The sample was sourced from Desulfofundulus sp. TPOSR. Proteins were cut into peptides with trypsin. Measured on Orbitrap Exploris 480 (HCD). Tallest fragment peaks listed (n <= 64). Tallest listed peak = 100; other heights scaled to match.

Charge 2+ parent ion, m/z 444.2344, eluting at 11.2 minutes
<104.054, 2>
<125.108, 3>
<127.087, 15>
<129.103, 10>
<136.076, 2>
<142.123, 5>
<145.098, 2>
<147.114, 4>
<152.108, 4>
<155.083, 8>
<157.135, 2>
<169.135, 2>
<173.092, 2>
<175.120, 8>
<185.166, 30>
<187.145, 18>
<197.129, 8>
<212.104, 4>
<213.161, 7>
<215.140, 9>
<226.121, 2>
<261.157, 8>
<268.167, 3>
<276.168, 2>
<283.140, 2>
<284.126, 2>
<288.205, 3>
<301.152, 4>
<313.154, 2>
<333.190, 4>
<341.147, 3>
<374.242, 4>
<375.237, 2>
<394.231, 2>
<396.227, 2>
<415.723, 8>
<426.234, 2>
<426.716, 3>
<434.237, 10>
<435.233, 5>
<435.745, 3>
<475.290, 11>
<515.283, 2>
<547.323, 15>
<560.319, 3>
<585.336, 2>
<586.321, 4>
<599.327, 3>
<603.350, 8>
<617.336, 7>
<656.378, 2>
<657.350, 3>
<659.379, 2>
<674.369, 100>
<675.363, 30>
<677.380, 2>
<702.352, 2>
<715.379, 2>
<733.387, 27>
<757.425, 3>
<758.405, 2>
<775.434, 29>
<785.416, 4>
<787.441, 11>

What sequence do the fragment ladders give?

Neutral precursor mass: 886.454 Da, from m/z 444.2344 at charge 2+.

With water plus a proton (19.018) as the starting point, the y ladder from the C-terminus reads:
y1 175.120: +156.102 = R
y2 276.168: +101.048 = T
y3 333.190: +57.022 = G
y4 434.237: +101.047 = T
y5 547.323: +113.086 = L/I
y(n) 733.387: +186.064 = a gap that may be W, or A + D, or E + G (this step gives no order)
Interval from the last y ion to the full peptide (MH+): 154.07 = a gap that may be G + P (this step gives no order)

Starting from a proton (1.007), the b series reads from the N-terminus:
b2 155.083: +154.076 = a gap that may be G + P (this step gives no order)
b3 212.104: +57.021 = G
b4 341.147: +129.043 = E

Combined: [154.076 Da]GELTGTR. These steps give only the mass of each gap. Leu and Ile weigh the same, so both are written L.

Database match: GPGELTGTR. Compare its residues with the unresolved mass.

Gap 154.076 -> GP (154.074)
The peptide's calculated mass is 886.451 Da.

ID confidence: 0.99
Matched peaks: y7 (733.387) | a2 (127.087) | y5 (547.323) | y4 (434.237) | b2 (155.083) | y8++ (415.723) | y1 (175.120) | parent-H2O++ (435.233) | b3 (212.104) | y3 (333.190) | b4 (341.147) | a4 (313.154) | y7-H2O (715.379) | y2 (276.168) | int(PGE) (284.126)